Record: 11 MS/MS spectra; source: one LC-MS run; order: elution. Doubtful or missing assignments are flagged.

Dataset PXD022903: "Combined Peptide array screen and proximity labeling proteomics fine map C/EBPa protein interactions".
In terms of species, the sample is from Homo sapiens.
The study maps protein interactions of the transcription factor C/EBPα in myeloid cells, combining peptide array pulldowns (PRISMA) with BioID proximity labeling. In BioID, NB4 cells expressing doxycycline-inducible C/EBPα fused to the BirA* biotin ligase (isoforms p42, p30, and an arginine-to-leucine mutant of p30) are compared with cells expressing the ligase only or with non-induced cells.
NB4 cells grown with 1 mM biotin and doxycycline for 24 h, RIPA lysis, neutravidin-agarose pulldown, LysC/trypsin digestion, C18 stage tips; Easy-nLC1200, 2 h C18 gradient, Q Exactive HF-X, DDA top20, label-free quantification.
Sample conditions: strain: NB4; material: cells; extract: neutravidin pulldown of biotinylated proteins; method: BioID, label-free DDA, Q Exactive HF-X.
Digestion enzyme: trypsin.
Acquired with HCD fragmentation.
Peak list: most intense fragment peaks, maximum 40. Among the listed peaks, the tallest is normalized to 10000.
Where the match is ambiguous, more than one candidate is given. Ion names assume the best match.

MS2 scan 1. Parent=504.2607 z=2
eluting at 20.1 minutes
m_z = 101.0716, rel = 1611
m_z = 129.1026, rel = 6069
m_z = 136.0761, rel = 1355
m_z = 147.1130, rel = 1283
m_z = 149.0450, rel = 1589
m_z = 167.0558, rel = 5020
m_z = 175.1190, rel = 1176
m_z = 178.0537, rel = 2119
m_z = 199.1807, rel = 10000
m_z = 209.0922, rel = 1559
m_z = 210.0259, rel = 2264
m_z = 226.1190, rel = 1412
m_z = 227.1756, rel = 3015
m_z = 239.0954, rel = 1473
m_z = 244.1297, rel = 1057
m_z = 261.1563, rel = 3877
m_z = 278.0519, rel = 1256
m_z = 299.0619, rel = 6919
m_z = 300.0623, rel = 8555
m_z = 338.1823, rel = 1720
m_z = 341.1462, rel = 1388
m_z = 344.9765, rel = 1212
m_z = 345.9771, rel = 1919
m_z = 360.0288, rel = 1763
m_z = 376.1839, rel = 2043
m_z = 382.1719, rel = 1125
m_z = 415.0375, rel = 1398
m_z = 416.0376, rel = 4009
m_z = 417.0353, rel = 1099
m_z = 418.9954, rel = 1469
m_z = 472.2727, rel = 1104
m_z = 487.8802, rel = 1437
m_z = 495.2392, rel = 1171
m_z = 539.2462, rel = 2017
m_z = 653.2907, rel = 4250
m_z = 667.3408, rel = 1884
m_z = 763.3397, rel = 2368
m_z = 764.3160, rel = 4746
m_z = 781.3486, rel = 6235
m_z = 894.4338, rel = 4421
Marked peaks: {"101.0716": "immonium Q", "129.1026": "y(1)-H2O", "136.0761": "immonium Y", "147.1130": "y(1)", "199.1807": "a(2)", "227.1756": "b(2)", "244.1297": "y(2)-NH3", "261.1563": "y(2)", "376.1839": "y(3)", "382.1719": "y(6)-H2O^2", "539.2462": "y(4)", "653.2907": "y(5)", "763.3397": "y(6)-H2O", "764.3160": "y(6)-NH3", "781.3486": "y(6)", "894.4338": "y(7)"}
Ranked matches:
1. ILQNYDNK	0.99
Precursor error: -1.5 ppm

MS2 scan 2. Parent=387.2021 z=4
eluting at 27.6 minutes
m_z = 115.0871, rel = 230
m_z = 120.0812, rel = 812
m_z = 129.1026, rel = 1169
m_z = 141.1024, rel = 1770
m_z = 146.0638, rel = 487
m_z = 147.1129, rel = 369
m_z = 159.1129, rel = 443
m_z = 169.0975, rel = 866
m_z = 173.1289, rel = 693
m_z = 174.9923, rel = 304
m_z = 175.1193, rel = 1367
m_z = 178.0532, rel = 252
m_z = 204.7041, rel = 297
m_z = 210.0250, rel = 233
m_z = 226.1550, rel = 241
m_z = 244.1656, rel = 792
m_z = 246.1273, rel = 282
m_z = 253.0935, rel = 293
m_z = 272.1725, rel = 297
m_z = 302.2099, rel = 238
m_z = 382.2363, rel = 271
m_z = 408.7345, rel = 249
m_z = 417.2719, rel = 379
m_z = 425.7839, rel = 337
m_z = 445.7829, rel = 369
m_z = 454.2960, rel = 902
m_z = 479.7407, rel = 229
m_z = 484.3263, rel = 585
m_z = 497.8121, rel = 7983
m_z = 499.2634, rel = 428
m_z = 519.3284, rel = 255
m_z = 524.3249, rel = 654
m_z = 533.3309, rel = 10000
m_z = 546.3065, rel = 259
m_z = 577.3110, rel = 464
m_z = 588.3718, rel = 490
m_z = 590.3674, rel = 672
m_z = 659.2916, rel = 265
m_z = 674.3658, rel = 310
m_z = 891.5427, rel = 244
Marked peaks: {"120.0812": "immonium F", "129.1026": "y(1)-H2O", "147.1129": "y(1)", "226.1550": "y(2)-H2O", "244.1656": "y(2)", "408.7345": "y(7)^2", "519.3284": "y(4)", "590.3674": "y(5)"}
Ranked matches:
1. AC[Carbamidomethyl]LDRNPEAFKPK	0.90
Precursor error: +1.5 ppm

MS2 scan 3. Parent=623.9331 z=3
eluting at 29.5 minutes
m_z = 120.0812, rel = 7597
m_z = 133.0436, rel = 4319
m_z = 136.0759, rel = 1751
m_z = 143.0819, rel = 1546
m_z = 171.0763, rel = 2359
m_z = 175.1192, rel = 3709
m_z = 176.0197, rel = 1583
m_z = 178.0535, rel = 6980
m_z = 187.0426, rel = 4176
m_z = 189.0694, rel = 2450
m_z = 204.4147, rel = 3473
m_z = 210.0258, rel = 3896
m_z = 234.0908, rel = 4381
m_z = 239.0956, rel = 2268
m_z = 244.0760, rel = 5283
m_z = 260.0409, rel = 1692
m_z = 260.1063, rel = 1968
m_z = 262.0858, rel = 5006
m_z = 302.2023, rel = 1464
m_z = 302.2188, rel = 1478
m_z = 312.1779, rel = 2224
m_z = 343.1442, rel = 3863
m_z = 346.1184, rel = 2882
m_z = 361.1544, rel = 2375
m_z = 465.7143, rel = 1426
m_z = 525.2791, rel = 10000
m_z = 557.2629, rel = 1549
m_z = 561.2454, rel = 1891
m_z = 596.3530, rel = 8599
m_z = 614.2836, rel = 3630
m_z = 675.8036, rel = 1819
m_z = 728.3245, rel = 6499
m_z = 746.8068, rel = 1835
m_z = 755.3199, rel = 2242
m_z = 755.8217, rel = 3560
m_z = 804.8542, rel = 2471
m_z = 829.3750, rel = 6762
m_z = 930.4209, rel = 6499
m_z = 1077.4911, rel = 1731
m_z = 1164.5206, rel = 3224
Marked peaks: {"120.0812": "immonium F", "133.0436": "a(1)", "175.1192": "y(1)", "234.0908": "a(2)", "244.0760": "b(2)-H2O", "260.1063": "VC[Carbamidomethyl] internal", "262.0858": "b(2)", "312.1779": "y(2)", "343.1442": "b(3)-H2O", "346.1184": "C[Carbamidomethyl]GQ internal", "361.1544": "b(3)", "465.7143": "y(8)^2", "557.2629": "y(4)", "614.2836": "y(5)", "728.3245": "y(6)", "746.8068": "y(13)-NH3^2", "755.3199": "y(13)^2", "755.8217": "y(13)^2 iso1", "804.8542": "y(14)^2", "829.3750": "y(7)", "930.4209": "y(8)", "1077.4911": "y(9)", "1164.5206": "y(10)"}
Ranked matches:
1. C[Carbamidomethyl]TVC[Carbamidomethyl]GQSFTTNGNMHR	0.99
Precursor error: +3.1 ppm

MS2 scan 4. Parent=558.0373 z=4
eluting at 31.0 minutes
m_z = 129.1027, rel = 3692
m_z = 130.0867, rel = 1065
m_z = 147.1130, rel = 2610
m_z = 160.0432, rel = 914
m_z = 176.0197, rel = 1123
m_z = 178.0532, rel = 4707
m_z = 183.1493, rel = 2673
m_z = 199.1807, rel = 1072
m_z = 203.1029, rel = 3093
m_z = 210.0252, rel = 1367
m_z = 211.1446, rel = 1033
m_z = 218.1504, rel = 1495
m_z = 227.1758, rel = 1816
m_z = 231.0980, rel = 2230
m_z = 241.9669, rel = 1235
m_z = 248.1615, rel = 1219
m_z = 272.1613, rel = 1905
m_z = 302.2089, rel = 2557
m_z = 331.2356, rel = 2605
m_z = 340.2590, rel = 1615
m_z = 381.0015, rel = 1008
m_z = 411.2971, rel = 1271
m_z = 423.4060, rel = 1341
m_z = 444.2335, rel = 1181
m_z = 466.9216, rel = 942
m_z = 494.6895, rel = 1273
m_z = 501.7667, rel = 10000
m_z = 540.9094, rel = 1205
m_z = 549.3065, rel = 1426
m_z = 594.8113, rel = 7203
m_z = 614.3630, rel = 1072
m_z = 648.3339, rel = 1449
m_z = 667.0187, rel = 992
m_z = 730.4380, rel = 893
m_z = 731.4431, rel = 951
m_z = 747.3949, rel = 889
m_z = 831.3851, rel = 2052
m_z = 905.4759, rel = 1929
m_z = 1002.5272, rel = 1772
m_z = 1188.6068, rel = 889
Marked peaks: no assignments
Ranked matches: unidentified

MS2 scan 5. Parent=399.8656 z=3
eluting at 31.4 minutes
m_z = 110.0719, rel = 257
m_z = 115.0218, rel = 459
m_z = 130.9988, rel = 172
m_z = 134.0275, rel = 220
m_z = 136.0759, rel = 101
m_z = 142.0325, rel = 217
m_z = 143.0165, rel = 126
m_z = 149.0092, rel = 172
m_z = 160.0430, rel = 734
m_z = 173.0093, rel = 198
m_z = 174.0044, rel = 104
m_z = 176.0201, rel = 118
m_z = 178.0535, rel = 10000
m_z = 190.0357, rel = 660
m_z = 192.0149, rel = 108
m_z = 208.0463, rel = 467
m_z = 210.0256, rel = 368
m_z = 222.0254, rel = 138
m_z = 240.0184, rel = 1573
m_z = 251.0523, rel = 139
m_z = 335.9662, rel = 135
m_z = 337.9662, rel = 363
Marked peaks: {"110.0719": "immonium H"}
Ranked matches:
1. HFNIHSWEK	0.60

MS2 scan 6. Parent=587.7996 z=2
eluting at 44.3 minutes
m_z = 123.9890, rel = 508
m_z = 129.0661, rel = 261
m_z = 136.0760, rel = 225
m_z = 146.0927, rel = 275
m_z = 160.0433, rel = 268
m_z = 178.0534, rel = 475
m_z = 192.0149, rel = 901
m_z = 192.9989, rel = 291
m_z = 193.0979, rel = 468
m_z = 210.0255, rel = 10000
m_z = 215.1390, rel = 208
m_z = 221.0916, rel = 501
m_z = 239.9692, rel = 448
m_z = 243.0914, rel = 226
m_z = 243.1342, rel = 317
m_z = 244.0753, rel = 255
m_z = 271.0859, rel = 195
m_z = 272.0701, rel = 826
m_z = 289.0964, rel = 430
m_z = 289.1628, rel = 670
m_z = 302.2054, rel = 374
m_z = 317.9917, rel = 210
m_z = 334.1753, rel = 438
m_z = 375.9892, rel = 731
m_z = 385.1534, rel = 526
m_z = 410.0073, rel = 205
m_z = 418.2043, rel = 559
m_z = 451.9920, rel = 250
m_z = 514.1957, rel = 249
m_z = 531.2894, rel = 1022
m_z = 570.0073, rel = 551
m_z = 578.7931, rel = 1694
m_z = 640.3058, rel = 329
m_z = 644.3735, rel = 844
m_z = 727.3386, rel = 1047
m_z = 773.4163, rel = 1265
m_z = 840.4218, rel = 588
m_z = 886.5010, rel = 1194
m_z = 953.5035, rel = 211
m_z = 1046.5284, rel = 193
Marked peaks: {"271.0859": "b(2)-H2O", "272.0701": "b(2)-NH3", "289.0964": "b(2)", "289.1628": "y(2)", "385.1534": "b(3)-NH3", "418.2043": "y(3)", "514.1957": "b(4)-NH3", "531.2894": "y(4)", "578.7931": "parent-H2O^2", "644.3735": "y(5)", "773.4163": "y(6)", "886.5010": "y(7)", "1046.5284": "y(8)"}
Ranked matches:
1. QC[Carbamidomethyl]IEIIENR	0.99
Precursor error: +2.9 ppm

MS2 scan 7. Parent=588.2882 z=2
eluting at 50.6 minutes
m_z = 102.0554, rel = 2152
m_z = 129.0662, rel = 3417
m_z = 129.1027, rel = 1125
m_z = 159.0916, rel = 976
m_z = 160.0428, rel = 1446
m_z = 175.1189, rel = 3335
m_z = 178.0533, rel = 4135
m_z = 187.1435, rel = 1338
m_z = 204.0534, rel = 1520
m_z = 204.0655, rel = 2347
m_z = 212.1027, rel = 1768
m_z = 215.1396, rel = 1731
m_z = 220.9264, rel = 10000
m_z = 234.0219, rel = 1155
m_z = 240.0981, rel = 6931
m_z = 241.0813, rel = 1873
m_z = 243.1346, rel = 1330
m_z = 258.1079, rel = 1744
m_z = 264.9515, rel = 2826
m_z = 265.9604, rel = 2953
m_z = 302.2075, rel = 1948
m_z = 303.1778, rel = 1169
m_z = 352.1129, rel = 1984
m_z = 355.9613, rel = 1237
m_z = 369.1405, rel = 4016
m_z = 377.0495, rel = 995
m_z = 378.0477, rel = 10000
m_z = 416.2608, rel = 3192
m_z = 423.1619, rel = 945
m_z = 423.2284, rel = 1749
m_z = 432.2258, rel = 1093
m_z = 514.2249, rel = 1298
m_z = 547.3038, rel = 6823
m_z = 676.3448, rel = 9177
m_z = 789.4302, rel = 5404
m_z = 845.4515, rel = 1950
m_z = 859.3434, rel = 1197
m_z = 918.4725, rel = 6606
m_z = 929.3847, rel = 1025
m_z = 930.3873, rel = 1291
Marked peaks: {"102.0554": "a(1)", "175.1189": "y(1)", "215.1396": "EL-CO internal", "240.0981": "b(2)-H2O", "241.0813": "b(2)-NH3", "243.1346": "EL internal", "258.1079": "b(2)", "303.1778": "y(2)", "369.1405": "b(3)-H2O", "416.2608": "y(3)", "547.3038": "y(4)", "676.3448": "y(5)", "789.4302": "y(6)", "918.4725": "y(7)"}
Ranked matches:
1. EQELEMLQR	0.99
Precursor error: -2.9 ppm

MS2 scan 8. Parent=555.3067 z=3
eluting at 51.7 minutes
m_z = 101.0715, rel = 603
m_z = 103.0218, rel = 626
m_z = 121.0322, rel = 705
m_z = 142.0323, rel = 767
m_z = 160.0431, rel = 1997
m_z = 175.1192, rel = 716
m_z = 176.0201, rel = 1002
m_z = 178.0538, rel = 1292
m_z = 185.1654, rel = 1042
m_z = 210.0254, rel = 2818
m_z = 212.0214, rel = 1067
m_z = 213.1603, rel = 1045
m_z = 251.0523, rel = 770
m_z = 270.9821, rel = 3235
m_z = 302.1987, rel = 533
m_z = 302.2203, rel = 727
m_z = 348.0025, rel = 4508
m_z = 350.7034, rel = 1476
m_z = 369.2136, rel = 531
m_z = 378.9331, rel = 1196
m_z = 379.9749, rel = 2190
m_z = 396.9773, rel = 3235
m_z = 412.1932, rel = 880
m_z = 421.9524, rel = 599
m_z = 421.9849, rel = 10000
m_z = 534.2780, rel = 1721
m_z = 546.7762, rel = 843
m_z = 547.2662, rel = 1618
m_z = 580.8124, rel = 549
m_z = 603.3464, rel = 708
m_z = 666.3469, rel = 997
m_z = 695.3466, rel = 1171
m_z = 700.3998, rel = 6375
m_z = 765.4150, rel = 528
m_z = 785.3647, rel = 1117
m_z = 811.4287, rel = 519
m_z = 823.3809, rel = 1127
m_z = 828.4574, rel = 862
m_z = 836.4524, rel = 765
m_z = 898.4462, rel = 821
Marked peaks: {"101.0715": "immonium Q", "175.1192": "y(1)", "350.7034": "y(6)^2", "603.3464": "y(5)", "666.3469": "b(6)", "700.3998": "y(6)", "765.4150": "b(7)", "811.4287": "y(7)-NH3", "828.4574": "y(7)", "836.4524": "b(8)"}
Ranked matches:
1. PKDPVEVAQPSEVLR	0.90
Precursor error: +2.5 ppm

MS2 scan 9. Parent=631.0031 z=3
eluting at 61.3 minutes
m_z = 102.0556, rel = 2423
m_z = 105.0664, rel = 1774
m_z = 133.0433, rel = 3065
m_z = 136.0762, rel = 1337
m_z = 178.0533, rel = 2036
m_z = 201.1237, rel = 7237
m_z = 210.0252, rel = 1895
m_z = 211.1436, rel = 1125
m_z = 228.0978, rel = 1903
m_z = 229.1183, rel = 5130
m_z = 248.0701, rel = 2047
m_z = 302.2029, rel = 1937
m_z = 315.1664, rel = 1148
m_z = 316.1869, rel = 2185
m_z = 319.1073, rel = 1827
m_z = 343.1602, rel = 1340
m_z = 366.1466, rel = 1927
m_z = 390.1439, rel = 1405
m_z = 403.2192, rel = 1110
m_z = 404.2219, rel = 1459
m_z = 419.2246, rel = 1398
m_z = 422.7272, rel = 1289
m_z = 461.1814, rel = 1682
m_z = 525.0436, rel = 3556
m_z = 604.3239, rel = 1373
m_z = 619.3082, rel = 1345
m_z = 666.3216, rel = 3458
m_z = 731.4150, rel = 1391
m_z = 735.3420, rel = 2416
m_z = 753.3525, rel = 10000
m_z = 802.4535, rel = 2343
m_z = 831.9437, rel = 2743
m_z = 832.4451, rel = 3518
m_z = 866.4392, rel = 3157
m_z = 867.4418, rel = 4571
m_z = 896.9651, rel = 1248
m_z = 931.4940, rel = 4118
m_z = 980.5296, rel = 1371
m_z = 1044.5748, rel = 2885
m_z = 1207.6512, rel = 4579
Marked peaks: {"102.0556": "immonium E", "136.0762": "immonium Y", "201.1237": "a(2)", "229.1183": "b(2)", "315.1664": "SGAV internal", "343.1602": "AGDV internal", "604.3239": "y(11)^2", "731.4150": "y(7)", "802.4535": "y(8)", "831.9437": "y(16)^2", "832.4451": "y(16)^2 iso1", "931.4940": "y(9)", "1044.5748": "y(10)", "1207.6512": "y(11)"}
Ranked matches:
1. VEAGDVIYIEANSGAVKR	0.90
Precursor error: +1.5 ppm

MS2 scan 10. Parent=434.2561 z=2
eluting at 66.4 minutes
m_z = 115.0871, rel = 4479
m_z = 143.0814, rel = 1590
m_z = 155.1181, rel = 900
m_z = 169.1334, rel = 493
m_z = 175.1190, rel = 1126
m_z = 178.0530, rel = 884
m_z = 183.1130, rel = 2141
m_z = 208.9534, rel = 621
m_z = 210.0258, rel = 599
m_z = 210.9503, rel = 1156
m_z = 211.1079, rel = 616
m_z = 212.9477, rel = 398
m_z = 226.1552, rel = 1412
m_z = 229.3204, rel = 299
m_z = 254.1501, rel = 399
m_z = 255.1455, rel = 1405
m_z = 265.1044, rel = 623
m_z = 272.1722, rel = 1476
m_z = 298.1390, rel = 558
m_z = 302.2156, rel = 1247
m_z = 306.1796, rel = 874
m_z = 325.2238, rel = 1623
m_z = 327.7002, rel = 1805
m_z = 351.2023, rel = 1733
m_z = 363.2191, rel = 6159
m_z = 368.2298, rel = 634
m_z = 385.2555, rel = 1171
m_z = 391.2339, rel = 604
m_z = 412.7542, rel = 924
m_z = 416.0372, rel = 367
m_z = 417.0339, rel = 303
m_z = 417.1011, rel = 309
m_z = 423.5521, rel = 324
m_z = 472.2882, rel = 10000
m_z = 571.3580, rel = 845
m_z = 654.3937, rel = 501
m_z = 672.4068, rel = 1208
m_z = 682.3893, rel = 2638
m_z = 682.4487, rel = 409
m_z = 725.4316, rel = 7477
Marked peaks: {"175.1190": "y(1)", "183.1130": "a(2)", "211.1079": "b(2)", "255.1455": "y(2)-NH3", "272.1722": "y(2)", "298.1390": "b(3)", "368.2298": "y(3)-NH3", "385.2555": "y(3)"}
Ranked matches:
1. [Gln->pyro-Glu]-QVSKGLPR	0.80

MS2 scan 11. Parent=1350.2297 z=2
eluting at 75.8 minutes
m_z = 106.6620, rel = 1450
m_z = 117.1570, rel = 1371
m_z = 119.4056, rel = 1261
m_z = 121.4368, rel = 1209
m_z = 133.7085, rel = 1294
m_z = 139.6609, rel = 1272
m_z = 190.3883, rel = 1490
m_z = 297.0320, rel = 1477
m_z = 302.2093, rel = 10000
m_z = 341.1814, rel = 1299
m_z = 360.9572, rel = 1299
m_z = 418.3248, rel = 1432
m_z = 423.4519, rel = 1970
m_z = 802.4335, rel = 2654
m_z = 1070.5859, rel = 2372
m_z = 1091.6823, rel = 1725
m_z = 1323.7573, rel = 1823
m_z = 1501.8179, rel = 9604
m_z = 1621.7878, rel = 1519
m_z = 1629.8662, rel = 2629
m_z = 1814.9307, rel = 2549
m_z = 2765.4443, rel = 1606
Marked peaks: {"802.4335": "y(8)", "1070.5859": "b(11)", "1501.8179": "y(15)", "1629.8662": "y(17)", "1814.9307": "y(19)"}
Ranked matches:
1. ISTVAVQSVNAGAPLITSTSPTTATSPK	0.60